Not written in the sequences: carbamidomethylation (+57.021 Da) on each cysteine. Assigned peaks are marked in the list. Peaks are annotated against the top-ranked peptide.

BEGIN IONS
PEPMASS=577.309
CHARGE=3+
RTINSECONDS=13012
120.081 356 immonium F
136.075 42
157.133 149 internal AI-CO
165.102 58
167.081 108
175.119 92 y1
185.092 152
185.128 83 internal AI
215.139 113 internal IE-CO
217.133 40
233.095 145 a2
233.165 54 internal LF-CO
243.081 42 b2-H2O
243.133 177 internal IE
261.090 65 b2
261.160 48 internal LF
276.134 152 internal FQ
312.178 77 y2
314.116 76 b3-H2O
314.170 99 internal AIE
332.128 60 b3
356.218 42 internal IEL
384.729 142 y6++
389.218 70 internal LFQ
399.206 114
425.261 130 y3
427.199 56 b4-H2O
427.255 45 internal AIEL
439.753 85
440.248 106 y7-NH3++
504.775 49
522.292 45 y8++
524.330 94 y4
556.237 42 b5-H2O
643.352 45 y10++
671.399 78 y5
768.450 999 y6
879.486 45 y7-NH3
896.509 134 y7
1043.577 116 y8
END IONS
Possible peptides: {"EMAIELFQPFVIHR": "99%"}
Modifications: none; Chemical formula: C81H124N20O20S; Monoisotopic mass: 1728.9021 Da; Share of listed intensity explained: 86%; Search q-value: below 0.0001; Observed mass: 1728.905 Da

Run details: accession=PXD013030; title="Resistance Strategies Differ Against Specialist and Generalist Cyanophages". Conditions of this sample: organism: Synechococcus; treatment: cyanophage infection. Proteolytic enzyme: trypsin. Fragmentation by HCD; spectra measured on Q Exactive.